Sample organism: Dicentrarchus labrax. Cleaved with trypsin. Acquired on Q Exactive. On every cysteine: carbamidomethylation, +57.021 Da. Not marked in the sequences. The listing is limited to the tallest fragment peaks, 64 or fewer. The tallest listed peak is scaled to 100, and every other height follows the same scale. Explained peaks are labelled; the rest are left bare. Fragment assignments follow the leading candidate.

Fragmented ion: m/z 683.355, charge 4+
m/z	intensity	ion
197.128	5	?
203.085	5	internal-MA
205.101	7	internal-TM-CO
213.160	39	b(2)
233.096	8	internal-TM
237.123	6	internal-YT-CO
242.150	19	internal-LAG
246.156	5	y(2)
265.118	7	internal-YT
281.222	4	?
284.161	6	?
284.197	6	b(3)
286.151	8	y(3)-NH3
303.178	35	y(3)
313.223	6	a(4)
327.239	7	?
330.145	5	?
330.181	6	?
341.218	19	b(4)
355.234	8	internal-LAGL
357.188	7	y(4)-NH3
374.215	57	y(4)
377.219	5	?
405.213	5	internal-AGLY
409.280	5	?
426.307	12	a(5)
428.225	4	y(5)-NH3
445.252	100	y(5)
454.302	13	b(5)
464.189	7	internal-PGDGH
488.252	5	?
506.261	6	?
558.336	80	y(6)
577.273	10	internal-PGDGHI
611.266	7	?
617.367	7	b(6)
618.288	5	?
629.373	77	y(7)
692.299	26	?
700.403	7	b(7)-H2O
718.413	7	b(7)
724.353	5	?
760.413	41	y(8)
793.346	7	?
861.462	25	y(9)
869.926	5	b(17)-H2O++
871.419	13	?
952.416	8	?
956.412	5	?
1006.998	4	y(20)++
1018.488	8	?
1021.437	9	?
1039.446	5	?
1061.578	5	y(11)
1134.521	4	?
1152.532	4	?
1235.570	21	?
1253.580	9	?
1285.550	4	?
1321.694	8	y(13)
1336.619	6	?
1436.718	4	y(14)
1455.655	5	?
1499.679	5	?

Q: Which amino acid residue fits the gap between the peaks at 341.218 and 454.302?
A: The step is 113.084; leucine or isoleucine (L/I) has residue mass 113.084 and matches it.

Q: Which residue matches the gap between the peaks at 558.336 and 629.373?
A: Measured gap 71.037 versus residue mass 71.037: a match to alanine (A).

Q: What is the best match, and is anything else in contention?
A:
- VLAGLYTPGDGHIDPYSLTMALAAGAR 0.99

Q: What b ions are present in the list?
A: b2, b3, b4, b5, b6 and b7.

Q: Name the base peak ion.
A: m/z 445.252 is identified as y(5), representing the last 5 residues (AAGAR), charge 1+.

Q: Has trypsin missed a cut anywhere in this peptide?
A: None were missed.